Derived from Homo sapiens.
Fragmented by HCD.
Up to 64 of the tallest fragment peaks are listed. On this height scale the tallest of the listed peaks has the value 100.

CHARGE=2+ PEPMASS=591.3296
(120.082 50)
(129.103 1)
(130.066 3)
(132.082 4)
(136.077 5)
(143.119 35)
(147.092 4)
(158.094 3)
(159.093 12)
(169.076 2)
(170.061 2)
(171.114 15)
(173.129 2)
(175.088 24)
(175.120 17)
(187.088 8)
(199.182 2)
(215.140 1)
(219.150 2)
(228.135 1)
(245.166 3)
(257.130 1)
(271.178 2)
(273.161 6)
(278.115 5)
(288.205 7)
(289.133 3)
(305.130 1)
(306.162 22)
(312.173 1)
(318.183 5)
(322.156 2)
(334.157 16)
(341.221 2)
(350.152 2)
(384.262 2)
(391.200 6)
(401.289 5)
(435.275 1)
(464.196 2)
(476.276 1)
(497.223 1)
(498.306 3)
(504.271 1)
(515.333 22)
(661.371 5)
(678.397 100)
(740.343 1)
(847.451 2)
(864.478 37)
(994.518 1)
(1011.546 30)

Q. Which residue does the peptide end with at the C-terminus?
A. Arginine, R.

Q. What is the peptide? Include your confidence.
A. AVFWYNLLR
Confidence in the match: secure, 99%

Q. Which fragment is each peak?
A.
mz,ion
678.397,y5
120.082,imm F
864.478,y6
143.119,a2
1011.546,y7
515.333,y4
306.162,FW-CO internal
175.120,y1
334.157,FW internal
171.114,b2
159.093,imm W
288.205,y2
391.200,YNL internal
401.289,y3
318.183,b3
278.115,YN internal
661.371,y5-NH3
136.077,imm Y
498.306,y4-NH3
158.094,y1-NH3
271.178,y2-NH3
847.451,y6-NH3
464.196,WYN internal
322.156,WY-CO internal
350.152,WY internal
341.221,NLL internal
384.262,y3-NH3
994.518,y7-NH3
228.135,NL internal
497.223,FWY internal